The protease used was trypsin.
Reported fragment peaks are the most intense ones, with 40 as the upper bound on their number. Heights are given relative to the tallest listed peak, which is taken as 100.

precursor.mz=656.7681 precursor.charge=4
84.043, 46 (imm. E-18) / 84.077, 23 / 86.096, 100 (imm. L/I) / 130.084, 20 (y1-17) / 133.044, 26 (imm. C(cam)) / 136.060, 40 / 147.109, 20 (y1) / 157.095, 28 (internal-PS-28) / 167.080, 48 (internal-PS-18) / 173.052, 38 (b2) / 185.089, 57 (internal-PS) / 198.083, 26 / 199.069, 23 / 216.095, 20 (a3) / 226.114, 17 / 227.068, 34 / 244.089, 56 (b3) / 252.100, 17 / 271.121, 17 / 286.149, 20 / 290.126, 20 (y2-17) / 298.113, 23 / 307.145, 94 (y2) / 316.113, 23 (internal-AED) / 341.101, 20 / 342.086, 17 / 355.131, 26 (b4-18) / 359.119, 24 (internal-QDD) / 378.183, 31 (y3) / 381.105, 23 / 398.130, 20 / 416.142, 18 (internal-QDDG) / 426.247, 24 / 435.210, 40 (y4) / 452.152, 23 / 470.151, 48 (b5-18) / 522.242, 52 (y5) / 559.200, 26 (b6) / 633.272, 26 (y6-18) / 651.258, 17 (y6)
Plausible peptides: {"DGAEDAQDDLAPSIQDDGC(cam)ESGAC(cam)K": 0.90}
Modifications: carbamidomethylation on C19 and carbamidomethylation on C24
Calculated monoisotopic mass: 2623.0286 Da
Precursor mass error: +5.6 ppm
Explained intensity: 71%
Cleavages seen: 9 of 24
Measured neutral mass: 2623.043 Da
Residues whose order the peaks leave open: D1-G2, E4-A6, Q7-C19